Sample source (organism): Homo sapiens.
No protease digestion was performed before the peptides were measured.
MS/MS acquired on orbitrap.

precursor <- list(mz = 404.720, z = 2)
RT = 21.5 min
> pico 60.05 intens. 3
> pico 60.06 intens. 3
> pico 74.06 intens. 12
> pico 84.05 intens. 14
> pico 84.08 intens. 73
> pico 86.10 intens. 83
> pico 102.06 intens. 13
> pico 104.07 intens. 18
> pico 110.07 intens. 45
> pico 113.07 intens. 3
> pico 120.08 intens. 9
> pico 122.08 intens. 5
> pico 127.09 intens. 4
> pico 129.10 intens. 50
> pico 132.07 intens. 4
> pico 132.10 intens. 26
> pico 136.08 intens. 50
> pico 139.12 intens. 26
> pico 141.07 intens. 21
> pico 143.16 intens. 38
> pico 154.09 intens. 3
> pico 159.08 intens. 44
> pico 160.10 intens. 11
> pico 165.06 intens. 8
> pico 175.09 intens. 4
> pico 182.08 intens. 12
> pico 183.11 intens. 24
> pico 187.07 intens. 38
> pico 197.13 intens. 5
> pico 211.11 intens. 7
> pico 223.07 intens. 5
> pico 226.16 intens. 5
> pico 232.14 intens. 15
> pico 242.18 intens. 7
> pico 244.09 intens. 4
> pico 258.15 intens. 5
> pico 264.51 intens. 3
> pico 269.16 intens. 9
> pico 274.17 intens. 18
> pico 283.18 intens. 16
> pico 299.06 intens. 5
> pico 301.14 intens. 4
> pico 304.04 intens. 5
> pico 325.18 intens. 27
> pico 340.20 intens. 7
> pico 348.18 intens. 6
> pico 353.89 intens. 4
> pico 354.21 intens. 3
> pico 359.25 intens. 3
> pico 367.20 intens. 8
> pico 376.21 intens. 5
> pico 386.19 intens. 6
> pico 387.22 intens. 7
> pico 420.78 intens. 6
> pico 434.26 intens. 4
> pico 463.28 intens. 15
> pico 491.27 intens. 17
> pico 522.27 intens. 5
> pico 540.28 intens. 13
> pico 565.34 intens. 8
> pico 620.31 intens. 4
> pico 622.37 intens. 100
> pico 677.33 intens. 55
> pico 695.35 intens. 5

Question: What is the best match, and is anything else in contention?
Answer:
1. GEGPKAHI (prob. 0.99)

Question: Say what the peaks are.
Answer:
immonium E-H2O: 84.05
immonium K-NH3: 84.08
immonium L/I: 86.10
immonium E: 102.06
immonium H: 110.07
y1: 132.10
a2: 159.08
b2: 187.07
PK internal: 226.16
b3: 244.09
y2: 269.16
y5 2+: 283.18
y3: 340.20
GPKA internal: 354.21
y7-H2O 2+: 367.20
y7 2+: 376.21
b6-H2O: 522.27
b6: 540.28
y5: 565.34
y6: 622.37
b7: 677.33

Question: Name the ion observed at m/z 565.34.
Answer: m/z 565.34 = y5; the last 5 residues (PKAHI), charge 1+.

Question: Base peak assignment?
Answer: The annotation at m/z 622.37 is y6, which stands for the last 6 residues (GPKAHI), charge 1+.

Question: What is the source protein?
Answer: Sorting and assembly machinery component 50 homolog (SAMM50, Q9Y512), residues 408 to 415.

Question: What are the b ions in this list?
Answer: b2, b3, b6 and b7.